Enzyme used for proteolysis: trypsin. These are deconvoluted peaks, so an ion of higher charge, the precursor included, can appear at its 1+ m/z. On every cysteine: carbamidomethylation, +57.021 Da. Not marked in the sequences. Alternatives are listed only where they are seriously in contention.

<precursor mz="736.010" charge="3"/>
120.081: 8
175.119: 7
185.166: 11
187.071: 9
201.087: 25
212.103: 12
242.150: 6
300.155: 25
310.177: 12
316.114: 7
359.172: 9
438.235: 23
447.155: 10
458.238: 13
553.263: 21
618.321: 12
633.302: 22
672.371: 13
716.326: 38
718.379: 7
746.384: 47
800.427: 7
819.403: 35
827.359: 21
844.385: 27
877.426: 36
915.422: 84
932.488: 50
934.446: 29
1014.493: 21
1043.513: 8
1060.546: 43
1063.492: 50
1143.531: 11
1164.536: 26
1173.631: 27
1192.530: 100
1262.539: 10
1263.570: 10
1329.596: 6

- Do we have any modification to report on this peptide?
  No, none to report.

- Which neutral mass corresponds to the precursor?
  Mass (neutral) 2205.008 Da, computed as (m/z − 1.00728) × 3.

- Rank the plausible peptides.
  DDRVFIMGEEVAQYDGAYK (confident)

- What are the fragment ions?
  120.081 is immonium F, 187.071 is internal GE, 300.155 is internal EVA, 310.177 is y2, 316.114 is internal GEE, 359.172 is a3, 438.235 is y4, 447.155 is internal MGEE, 553.263 is y5, 633.302 is b5, 716.326 is y6, 746.384 is b6, 827.359 is y7-NH3, 844.385 is y7, 877.426 is b7, 915.422 is y8, 934.446 is b8, 1014.493 is y9, 1063.492 is b9, 1143.531 is y10, 1164.536 is a10, 1192.530 is b10, 1329.596 is y12